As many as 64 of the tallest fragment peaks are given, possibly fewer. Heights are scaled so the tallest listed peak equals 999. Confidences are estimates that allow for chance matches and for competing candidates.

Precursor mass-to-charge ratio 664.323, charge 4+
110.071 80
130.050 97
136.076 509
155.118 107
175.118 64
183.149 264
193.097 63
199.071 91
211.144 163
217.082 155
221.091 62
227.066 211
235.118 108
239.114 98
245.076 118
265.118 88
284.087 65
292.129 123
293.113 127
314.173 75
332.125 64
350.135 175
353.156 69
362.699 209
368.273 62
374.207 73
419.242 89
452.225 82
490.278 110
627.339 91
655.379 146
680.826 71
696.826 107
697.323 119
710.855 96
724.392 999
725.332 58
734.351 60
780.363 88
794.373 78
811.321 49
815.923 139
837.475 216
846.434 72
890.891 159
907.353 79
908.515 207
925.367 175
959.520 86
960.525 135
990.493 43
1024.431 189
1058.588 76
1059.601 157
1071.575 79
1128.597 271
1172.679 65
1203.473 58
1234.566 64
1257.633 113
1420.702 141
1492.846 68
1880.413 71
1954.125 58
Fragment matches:
| m/z | ion |
|---|---|
| 175.12 | y(1) +R |
| 419.24 | y(3) +IM |
| 490.28 | y(4) +A |
| 627.34 | y(5) +H |
| 314.17 | y(5)²⁺ |
| 724.39 | y(6) +P |
| 362.70 | y(6)²⁺ |
| 837.48 | y(7) +L |
| 908.52 | y(8) +A |
| 1071.58 | y(9) +Y |
| 1128.60 | y(10) +G |
| 1257.63 | y(11) +E |
| 1420.70 | y(12) +Y |
| 710.86 | y(12)²⁺ |
| 815.92 | y(14)²⁺ +PI |
| 245.08 | b(2) +(ac)-DS |
| 811.32 | b(8) |
| 925.37 | b(9) +N |
| 1024.43 | b(10) +V |
| 1234.57 | b(12) +PI |
| 227.07 | b(2)-H2O |
| 284.09 | b(3)-H2O |
| 907.35 | b(9)-H2O |
| 130.05 | a(1) |
| 217.08 | a(2) |
| 183.15 | internal-PI-CO |
| 193.10 | internal-GY-CO |
| 211.14 | internal-PI |
| 221.09 | internal-GY |
| 235.12 | internal-PH |
| 239.11 | internal-TH |
| 265.12 | internal-YE-CO |
| 292.13 | internal-GYA |
| 293.11 | internal-YE |
| 332.13 | internal-YEG-H2O |
| 350.14 | internal-YEG |
| 353.16 | internal-THN |
| 374.21 | internal-PIY |
| 452.23 | internal-VTHN |
| 110.07 | H immonium |
| 136.08 | Y immonium |
Matches:
1) (ac)-DSGDGVTHNVPIYEGYALPHAIMR (confident)
Calculated monoisotopic mass: 2653.2595 Da
Intensity explained: 75%
Cleavages seen: 15 of 23
Order taken from the database: D1-S2, G3-H8, P11-I12, I22-M23

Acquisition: Organism: Homo sapiens. Conditions of this sample: clinical group: histologically normal; time: adult; material: urinary bladder; extract: SDS-PAGE gel protein fractionation; method: gel fractionation, LTQ Orbitrap Elite; fraction: 20. Fragmentation mode: HCD.